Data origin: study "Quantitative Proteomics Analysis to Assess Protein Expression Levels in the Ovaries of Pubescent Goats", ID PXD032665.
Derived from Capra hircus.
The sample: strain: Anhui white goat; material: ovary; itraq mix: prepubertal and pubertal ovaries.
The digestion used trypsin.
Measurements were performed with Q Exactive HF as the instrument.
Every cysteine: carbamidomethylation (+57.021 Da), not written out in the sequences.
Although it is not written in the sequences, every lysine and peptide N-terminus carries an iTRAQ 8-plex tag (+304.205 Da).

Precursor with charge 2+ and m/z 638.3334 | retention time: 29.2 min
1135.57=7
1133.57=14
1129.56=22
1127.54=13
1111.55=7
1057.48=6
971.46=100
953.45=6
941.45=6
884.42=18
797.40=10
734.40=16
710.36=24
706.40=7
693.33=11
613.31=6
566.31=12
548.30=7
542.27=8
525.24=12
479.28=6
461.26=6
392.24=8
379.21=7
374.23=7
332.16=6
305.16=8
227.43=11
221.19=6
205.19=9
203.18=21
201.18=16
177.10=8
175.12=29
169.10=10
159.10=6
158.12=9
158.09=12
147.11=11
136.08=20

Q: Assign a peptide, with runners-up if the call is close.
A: SSSPAYGFR (very high, 99%)

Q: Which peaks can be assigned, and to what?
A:
y1	175.12
y3	379.21
y4	542.27
y5	613.31
y6	710.36
y7	797.40
y8	884.42
b1	392.24
b2	479.28
b3	566.31
b5	734.40
y1-NH3	158.09
y2-NH3	305.16
y4-NH3	525.24
y6-NH3	693.33
b2-H2O	461.26
b3-H2O	548.30
int(PA)	169.10
int(PAY)	332.16
immonium Y	136.08

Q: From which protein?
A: Rhomboid-related protein 4 (RHBDD1, A0A452F446), residues 290 to 298.

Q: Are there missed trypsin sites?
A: It has none.

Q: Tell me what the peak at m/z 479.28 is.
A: The peak at m/z 479.28 belongs to b2, i.e. the first 2 residues (SS), charge 1+.